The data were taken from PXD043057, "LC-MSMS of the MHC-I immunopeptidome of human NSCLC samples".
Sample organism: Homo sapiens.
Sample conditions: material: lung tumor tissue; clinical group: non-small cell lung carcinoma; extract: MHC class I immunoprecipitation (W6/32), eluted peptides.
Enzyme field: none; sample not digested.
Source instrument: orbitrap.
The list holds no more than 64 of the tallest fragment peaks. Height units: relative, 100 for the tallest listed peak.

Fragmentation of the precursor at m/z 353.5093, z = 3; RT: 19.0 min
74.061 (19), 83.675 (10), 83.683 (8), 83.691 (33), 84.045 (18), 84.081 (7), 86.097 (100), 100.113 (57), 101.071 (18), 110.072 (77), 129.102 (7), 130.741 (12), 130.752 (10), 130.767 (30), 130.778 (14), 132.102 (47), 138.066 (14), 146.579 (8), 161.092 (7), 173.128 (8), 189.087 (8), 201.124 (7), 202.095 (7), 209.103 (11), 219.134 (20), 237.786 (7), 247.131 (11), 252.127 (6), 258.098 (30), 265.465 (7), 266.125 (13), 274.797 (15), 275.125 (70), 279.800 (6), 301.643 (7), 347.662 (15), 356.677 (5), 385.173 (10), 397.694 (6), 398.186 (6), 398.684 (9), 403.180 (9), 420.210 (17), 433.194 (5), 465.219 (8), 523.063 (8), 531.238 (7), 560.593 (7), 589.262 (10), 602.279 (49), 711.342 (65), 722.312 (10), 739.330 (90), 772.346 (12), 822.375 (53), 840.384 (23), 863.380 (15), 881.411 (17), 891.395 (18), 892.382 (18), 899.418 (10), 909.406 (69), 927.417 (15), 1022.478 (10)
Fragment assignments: y1+ +L at 132.102; y2+ +S at 219.134; b2+ +HH at 275.125; b2++ at 138.066; b3+ +Q at 403.180; b3++ at 202.095; b4+ +Q at 531.238; b4++ at 266.125; b5+ +A at 602.279; b5++ at 301.643; b7+ +HT at 840.384; b8+ +S at 927.417; y2-H2O+ at 201.124; b3-H2O+ at 385.173; b6-NH3+ at 722.312; b7-H2O+ at 822.375; b8-H2O+ at 909.406; a2+ at 247.131; a8+ at 899.418; int TS-CO at 161.092; int TS at 189.087; int AH at 209.103; int HQQA at 465.219; imm T at 74.061; imm Q-NH3 at 84.045; imm L/I at 86.097; imm Q at 101.071; imm H at 110.072
Proposed sequence: HHQQAHTSL
Confidence in the match: 99%
Lower-ranked matches: none in contention
Modifications: none
Elemental formula: C44H67N17O14
Calculated monoisotopic mass: 1057.5053 Da
Explained intensity: 54%
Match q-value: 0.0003
Precursor neutral mass: 1057.506 Da
Stretches of unproven order: H6-T7